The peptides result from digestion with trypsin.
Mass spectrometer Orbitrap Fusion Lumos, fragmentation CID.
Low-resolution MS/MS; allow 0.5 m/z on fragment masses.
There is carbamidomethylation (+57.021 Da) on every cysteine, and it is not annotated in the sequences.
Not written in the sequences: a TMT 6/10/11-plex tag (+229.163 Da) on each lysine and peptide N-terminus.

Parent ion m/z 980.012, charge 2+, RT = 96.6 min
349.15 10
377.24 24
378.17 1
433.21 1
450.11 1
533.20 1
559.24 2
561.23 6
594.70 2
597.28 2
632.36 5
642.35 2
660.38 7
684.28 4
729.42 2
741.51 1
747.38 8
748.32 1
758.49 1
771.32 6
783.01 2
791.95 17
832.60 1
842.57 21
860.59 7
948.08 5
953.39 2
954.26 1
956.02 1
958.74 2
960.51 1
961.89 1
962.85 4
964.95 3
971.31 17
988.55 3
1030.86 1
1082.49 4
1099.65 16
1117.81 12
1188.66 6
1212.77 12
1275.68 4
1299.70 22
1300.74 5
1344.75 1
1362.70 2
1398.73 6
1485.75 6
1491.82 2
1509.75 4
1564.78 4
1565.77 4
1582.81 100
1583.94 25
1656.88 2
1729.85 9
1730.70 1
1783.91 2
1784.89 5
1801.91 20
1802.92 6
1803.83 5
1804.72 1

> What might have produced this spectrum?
{"FPSVSLQEASSFFQR": "99%"}

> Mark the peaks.
- 1582.81: y14+
- 1583.94: y14+ iso1
- 377.24: b1+
- 1299.70: y11+
- 842.57: y7+ or b6-H2O+
- 791.95: y14++
- 1099.65: y9+ or b8-H2O+
- 1117.81: b8+
- 1212.77: y10+
- 349.15: a1+
- 747.38: b5+
- 860.59: b6+
- 660.38: b4+
- 771.32: y6+
- 1398.73: y12+
- 561.23: b3+
- 1188.66: b9+
- 1485.75: y13+
- 632.36: a4+
- 1300.74: y11+ iso1
- 1784.89: b14+
- 1275.68: b10+
- 684.28: y5+
- 1082.49: y9-NH3+
- 1564.78: y14-H2O+
- 1509.75: b12+
- 988.55: b7+
- 953.39: y8-H2O+
- 1656.88: b13+
- 1362.70: b11+
- 1491.82: b12-H2O+
- 1344.75: b11-H2O+
- 748.32: b5+ iso1
- 954.26: y8-H2O+ iso1
- 378.17: b1+ iso1